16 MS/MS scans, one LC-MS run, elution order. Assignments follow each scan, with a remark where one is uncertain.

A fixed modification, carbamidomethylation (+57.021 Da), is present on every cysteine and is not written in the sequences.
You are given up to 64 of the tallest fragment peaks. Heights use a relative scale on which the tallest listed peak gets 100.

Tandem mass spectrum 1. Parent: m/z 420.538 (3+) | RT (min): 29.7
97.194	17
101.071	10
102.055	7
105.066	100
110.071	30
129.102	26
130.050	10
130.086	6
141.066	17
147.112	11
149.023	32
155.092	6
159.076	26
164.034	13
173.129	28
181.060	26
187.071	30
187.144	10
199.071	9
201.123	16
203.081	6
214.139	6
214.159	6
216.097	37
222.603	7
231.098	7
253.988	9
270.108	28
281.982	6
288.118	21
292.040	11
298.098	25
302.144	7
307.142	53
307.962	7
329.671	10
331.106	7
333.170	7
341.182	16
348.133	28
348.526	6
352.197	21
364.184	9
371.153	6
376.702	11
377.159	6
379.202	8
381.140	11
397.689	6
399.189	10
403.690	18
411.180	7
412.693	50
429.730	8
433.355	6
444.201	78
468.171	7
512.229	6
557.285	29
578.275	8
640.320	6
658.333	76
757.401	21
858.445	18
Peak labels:
y1 +K	147.112
y2 +C	307.142
y3 +H	444.201
y3++	222.603
y4 +I	557.285
y5 +T	658.333
y5++	329.671
y6 +V	757.401
y6++	379.202
y7 +T	858.445
y7++	429.730
b2 +SQ	216.097
y1-H2O	129.102
y1-NH3	130.086
y5-H2O	640.320
y10-NH3++	578.275
b2-NH3	199.071
internal GET-H2O	270.108
internal GET	288.118
internal TIH	352.197
internal IHC	411.180
internal TIHC	512.229
immonium Q	101.071
immonium E	102.055
immonium H	110.071
Leading candidate: SQGETVTIHCK (moderate, 75%)

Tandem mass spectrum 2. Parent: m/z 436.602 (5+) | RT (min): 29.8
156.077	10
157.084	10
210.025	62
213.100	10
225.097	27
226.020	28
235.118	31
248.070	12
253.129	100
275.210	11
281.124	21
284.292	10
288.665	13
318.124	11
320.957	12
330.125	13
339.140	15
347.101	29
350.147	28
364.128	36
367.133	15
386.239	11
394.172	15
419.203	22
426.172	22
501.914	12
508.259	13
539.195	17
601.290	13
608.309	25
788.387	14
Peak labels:
y2 +KK	275.210
b2 +SH	225.097
b3 +N	339.140
b4 +S	426.172
y3-H2O	386.239
b6-NH3++	330.125
Leading candidate: SHNSYSCQVTHEGSTVEKK at M+1 (weak, 60%)

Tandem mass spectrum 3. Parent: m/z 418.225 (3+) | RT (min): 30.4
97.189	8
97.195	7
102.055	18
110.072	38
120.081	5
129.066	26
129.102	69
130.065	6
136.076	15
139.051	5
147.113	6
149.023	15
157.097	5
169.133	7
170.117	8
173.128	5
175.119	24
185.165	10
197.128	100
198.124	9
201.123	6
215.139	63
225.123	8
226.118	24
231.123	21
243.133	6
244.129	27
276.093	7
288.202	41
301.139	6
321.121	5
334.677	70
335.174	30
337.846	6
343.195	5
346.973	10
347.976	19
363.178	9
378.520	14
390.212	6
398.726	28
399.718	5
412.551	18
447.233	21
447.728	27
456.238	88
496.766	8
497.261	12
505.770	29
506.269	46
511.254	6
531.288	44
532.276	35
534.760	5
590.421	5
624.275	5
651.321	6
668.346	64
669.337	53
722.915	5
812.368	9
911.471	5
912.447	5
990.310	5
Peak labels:
y1 +R	175.119
y2 +L	288.202
y4 +NE	531.288
y5 +H	668.346
y5++	334.677
y6++ +K	398.726
y7 +N[+0.9840]	911.471
y7++	456.238
y8++ +V	505.770
b2 +EI	243.133
y5-NH3	651.321
y6-NH3++	390.212
y7-H2O++	447.233
y7-NH3++	447.728
y8-H2O++	496.766
y8-NH3++	497.261
b2-H2O	225.123
a1	102.055
a2	215.139
prec-NH3+++	412.551
internal N[+0.9840]K	244.129
internal VN[+0.9840]K	343.195
immonium H	110.072
Leading candidate: EIVN[+0.9840]KHNELR (very strong, 99%)
Formula: C53H89N17O18

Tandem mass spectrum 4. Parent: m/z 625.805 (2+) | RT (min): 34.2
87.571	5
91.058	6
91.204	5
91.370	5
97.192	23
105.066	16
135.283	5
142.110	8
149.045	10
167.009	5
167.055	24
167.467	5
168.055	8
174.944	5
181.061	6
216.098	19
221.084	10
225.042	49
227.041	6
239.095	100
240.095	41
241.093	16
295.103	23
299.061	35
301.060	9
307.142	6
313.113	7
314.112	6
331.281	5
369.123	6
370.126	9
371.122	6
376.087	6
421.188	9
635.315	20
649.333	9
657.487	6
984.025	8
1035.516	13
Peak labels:
y2 +CK	307.142
y3 +N	421.188
y5 +TI	635.315
y9	1035.516
b2 +SQ	216.098
Leading candidate: SQGETLTINCK (moderate, 75%)

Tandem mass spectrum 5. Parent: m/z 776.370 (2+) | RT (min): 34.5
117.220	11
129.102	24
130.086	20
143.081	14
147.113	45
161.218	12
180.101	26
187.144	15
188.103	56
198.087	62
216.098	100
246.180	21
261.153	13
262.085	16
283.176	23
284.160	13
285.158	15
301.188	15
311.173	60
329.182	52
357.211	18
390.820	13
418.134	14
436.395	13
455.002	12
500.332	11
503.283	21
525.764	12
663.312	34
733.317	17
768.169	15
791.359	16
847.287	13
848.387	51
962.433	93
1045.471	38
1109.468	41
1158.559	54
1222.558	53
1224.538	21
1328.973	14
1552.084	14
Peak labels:
y1 +K	147.113
y2 +V	246.180
y4 +QE	503.283
y5 +C	663.312
y7 +GQ	848.387
y8 +N	962.433
y9 +M[+15.9949]	1109.468
y10 +L	1222.558
b2 +NT	216.098
b3 +I	329.182
y1-H2O	129.102
y1-NH3	130.086
y3-H2O	357.211
y9-CH4SO	1045.471
y10-CH4SO	1158.559
b2-H2O	198.087
b3-H2O	311.173
a2	188.103
a3	301.188
internal M[+15.9949]N	262.085
Leading candidate: NTILM[+15.9949]NGQCQEVK at M+1 (very strong, 99%)
Formula: C62H107N19O23S2

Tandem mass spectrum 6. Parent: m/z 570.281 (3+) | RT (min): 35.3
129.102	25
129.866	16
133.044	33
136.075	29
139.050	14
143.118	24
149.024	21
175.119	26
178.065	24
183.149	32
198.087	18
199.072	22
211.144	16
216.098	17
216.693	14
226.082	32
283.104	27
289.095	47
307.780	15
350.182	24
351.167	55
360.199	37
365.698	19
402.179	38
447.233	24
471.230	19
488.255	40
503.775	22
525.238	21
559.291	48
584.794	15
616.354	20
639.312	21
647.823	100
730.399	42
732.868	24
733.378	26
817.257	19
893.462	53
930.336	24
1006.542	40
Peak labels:
y1 +R	175.119
y3 +GQ	360.199
y4 +Q	488.255
y5 +K	616.354
y6 +N	730.399
y6++	365.698
y7 +Y	893.462
y7++	447.233
y8 +L	1006.542
y8++	503.775
y10++ +CQ	647.823
y12++ +GI	732.868
y4-NH3	471.230
y9-NH3++	559.291
y10-NH3++	639.312
b2-H2O	226.082
b3-H2O	283.104
a2	216.098
internal CQ	289.095
internal ICQ	402.179
immonium C(cam)	133.044
immonium Y	136.075
Leading candidate: ENGICQLYNKQGQR at M+1 (very strong, 99%)
Formula: C70H114N24O24S

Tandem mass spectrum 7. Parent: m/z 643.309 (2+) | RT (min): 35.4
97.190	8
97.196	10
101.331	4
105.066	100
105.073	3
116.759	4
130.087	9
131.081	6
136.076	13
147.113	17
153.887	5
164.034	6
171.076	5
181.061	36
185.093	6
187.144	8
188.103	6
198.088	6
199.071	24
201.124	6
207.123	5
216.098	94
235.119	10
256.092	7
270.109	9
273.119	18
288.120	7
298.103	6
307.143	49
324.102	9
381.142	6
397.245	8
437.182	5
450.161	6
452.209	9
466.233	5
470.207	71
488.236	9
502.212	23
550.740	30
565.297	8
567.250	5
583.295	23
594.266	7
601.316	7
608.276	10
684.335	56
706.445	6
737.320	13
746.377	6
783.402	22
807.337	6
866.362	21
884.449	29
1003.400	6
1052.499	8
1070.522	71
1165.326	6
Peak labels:
y1 +K	147.113
y2 +C	307.143
y3 +Y	470.207
y4 +I	583.295
y5 +T	684.335
y6 +V	783.402
y7 +T	884.449
y9 +GE	1070.522
b2 +SQ	216.098
b3 +G	273.119
y1-NH3	130.087
y9-H2O	1052.499
b2-H2O	198.088
b2-NH3	199.071
b3-NH3	256.092
a2	188.103
internal TV	201.124
internal GET-H2O	270.109
internal GET	288.120
internal YC	324.102
internal IYC	437.182
immonium Y	136.076
Leading candidate: SQGETVTIYCK (moderate, 75%)

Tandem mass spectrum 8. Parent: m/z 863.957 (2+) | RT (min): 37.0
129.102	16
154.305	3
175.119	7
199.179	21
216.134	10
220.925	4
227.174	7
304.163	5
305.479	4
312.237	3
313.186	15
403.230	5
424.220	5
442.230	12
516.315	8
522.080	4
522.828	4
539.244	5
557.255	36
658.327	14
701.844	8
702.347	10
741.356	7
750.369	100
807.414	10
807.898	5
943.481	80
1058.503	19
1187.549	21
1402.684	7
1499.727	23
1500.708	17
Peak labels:
y1 +R	175.119
y2 +E	304.163
y3 +V	403.230
y4 +I	516.315
y8	943.481
y9 +D	1058.503
y10 +E	1187.549
y11++ +K	658.327
y12 +S	1402.684
y12++	701.844
y13 +P	1499.727
y13++	750.369
b2 +II	227.174
y13-H2O++	741.356
a2	199.179
internal SK	216.134
internal PSK	313.186
internal PSKE	442.230
internal PSKED	557.255
y12++ iso1	702.347
Leading candidate: IIPSKEDPSQDIVER at M+1 (very strong, 99%)
Formula: C74H124N20O27

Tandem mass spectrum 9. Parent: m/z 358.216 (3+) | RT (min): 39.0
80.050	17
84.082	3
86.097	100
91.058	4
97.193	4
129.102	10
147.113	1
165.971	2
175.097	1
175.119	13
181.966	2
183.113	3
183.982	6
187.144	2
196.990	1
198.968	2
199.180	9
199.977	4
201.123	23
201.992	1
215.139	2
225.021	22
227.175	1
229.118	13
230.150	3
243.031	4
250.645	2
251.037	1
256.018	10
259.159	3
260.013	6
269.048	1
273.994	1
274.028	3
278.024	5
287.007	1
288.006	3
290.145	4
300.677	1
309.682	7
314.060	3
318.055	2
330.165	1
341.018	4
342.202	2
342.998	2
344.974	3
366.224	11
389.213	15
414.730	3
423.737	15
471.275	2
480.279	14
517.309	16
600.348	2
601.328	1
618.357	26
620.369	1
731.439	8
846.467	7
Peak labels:
y1 +R	175.119
y2 +D	290.145
y3 +V	389.213
y4 +K	517.309
y4++	259.159
y5 +T	618.357
y5++	309.682
y6 +L	731.439
y6++	366.224
y7 +D	846.467
y7++	423.737
y8++ +L	480.279
b2 +IL	227.175
b3 +D	342.202
y4-NH3++	250.645
y5-H2O	600.348
y5-NH3	601.328
y5-H2O++	300.677
y7-H2O++	414.730
y8-H2O++	471.275
a2	199.180
internal LT-CO	187.144
internal LD-CO	201.123
internal LT	215.139
internal LD	229.118
internal TK	230.150
internal DLT	330.165
immonium K-NH3	84.082
immonium L/I	86.097
Leading candidate: ILDLTKVDR (very strong, 99%)
Formula: C47H85N13O15 | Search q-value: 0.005 | Cleavage: one end was not made by the enzyme

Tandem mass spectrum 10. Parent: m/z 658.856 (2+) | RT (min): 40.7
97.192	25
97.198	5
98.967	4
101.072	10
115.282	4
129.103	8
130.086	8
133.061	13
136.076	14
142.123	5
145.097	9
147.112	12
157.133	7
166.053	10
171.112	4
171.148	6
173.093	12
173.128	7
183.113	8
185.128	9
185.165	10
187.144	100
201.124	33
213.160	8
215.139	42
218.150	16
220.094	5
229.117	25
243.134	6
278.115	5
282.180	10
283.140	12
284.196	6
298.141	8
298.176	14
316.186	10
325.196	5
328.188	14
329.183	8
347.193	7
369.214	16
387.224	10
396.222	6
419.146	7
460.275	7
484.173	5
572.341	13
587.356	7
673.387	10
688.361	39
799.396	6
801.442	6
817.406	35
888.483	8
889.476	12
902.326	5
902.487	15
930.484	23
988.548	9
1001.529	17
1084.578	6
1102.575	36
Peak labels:
y1 +K	147.112
y2 +A	218.150
y3 +E	347.193
y4 +L	460.275
y7 +GGN	688.361
y8 +E	817.406
y9 +L	930.484
y10 +A	1001.529
y11 +T	1102.575
b2 +TI	215.139
b3 +T	316.186
b4 +A	387.224
y1-H2O	129.103
y1-NH3	130.086
y2-NH3	201.124
y3-H2O	329.183
y8-H2O	799.396
b3-H2O	298.176
b4-H2O	369.214
a2	187.144
internal TA-CO	145.097
internal AL-CO	157.133
internal TA	173.093
internal AL	185.128
internal LE	243.134
Leading candidate: TITALEGGNLEAK (very strong, 99%)
Formula: C56H97N15O21 | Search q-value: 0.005 | Cleavage: one end was not made by the enzyme

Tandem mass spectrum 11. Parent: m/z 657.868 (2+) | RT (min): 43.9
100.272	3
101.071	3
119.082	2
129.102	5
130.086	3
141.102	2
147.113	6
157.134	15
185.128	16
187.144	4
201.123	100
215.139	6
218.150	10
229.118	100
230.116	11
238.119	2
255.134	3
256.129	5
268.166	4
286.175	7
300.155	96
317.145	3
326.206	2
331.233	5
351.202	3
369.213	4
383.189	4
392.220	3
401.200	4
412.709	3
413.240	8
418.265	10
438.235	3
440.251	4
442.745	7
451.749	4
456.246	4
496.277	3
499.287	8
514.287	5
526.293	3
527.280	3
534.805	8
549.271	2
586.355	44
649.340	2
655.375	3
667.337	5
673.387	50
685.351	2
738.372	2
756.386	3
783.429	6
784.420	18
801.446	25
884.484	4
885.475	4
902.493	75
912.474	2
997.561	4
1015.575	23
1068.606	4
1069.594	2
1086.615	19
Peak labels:
y1 +K	147.113
y2 +A	218.150
y3 +L	331.233
y4 +S	418.265
y6 +PA	586.355
y7 +S	673.387
y8 +Q	801.446
y9 +T	902.493
y9++	451.749
y10 +L	1015.575
y11 +A	1086.615
b2 +DI	229.118
b3 +A	300.155
b4 +L	413.240
b5 +T	514.287
y1-H2O	129.102
y1-NH3	130.086
y7-H2O	655.375
y8-H2O	783.429
y8-NH3	784.420
y8-H2O++	392.220
y9-H2O	884.484
y9-NH3	885.475
y9-H2O++	442.745
y10-H2O	997.561
y10-H2O++	499.287
y11-H2O	1068.606
y11-NH3	1069.594
y11-H2O++	534.805
b5-H2O	496.277
a2	201.123
internal IA-CO	157.134
internal IA	185.128
internal LT-CO	187.144
internal LT	215.139
internal SPA-H2O	238.119
internal SPA	256.129
internal ALT-H2O	268.166
internal ALT	286.175
internal TQS	317.145
internal PASL	369.213
internal PASLA	440.251
immonium Q	101.071
Leading candidate: DIALTQSPASLAK (moderate, 75%)

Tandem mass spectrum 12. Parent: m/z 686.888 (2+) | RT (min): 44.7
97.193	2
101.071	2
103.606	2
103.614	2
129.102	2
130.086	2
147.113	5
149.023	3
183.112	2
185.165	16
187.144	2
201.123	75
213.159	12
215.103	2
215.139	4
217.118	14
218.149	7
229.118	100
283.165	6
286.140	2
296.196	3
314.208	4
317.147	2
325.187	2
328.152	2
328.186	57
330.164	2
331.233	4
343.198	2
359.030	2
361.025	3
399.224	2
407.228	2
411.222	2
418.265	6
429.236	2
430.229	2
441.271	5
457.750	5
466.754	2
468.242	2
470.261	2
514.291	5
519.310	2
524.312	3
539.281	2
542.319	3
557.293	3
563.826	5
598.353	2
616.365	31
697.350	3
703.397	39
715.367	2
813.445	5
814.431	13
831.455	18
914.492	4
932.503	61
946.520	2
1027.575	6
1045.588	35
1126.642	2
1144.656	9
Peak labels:
y1 +K	147.113
y2 +A	218.149
y3 +L	331.233
y4 +S	418.265
y5 +T	519.310
y6 +P	616.365
y7 +S	703.397
y8 +Q	831.455
y9 +T	932.503
y9++	466.754
y10 +L	1045.588
y11 +V	1144.656
b2 +DI	229.118
b3 +V	328.186
b4 +L	441.271
b5 +T	542.319
y1-H2O	129.102
y1-NH3	130.086
y3-NH3	314.208
y6-H2O	598.353
y7-H2O++	343.198
y8-H2O	813.445
y8-NH3	814.431
y8-H2O++	407.228
y9-H2O	914.492
y9-H2O++	457.750
y10-H2O	1027.575
y10-H2O++	514.291
y11-H2O	1126.642
y11-H2O++	563.826
b5-H2O	524.312
a2	201.123
internal IV-CO	185.165
internal LT-CO	187.144
internal IV	213.159
internal LT	215.139
internal SPT	286.140
internal TQS	317.147
internal PTSL	399.224
internal LTQS	430.229
internal PTSLA	470.261
immonium Q	101.071
Leading candidate: DIVLTQSPTSLAK (moderate, 75%)

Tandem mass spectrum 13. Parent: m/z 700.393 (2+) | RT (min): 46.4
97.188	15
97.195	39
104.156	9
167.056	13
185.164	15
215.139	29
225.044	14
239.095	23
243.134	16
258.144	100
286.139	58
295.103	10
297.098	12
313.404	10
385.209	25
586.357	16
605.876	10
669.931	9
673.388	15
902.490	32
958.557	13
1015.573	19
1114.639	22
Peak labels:
y6	586.357
y7 +S	673.388
y9 +TQ	902.490
y10 +L	1015.573
y11 +V	1114.639
b3 +GDI	286.139
b4 +V	385.209
a3	258.144
internal LT	215.139
Leading candidate: GDIVLTQSPASLAK (weak, 45%); alternatively GDIVITQSPASLAK (weak, 45%)

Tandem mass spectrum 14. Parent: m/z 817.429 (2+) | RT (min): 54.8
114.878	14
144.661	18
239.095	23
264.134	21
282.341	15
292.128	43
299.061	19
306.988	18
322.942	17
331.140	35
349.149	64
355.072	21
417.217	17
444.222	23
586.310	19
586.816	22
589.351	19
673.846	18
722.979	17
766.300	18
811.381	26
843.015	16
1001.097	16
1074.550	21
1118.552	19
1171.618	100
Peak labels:
y5	589.351
y9	1074.550
y10 +P	1171.618
y10++	586.310
b2 +QY	292.128
b3 +G	349.149
b3-H2O	331.140
b4-H2O	444.222
a2	264.134
y10++ iso1	586.816
Leading candidate: QYGIPEENILDLTK at M+1 (strong, 90%)
Formula: C73H117N17O25

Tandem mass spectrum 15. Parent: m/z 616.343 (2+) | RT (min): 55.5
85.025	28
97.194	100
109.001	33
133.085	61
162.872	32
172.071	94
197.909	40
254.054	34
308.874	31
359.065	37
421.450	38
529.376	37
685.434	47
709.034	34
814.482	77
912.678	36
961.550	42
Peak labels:
y7	685.434
y8 +E	814.482
y9 +F	961.550
b2 +GN	172.071
Leading candidate: GNVFEVVGALAR (strong, 90%)
Formula: C55H90N16O16 | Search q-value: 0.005 | Cleavage: one end was not made by the enzyme

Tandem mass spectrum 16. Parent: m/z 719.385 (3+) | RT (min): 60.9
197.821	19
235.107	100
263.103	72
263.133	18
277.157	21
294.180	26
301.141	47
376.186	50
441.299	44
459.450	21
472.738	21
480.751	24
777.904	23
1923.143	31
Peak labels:
y2 +FK	294.180
b2 +DF	263.103
b3 +L	376.186
y2-NH3	277.157
a2	235.107
Leading candidate: DFLLIYVINKNEEGNVFK at M+1 (weak, 45%)

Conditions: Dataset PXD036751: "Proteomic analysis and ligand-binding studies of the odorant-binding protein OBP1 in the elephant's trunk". The sample derives from Loxodonta africana. The sample was digested using trypsin. Which instrument and fragmentation? Q Exactive Plus and HCD.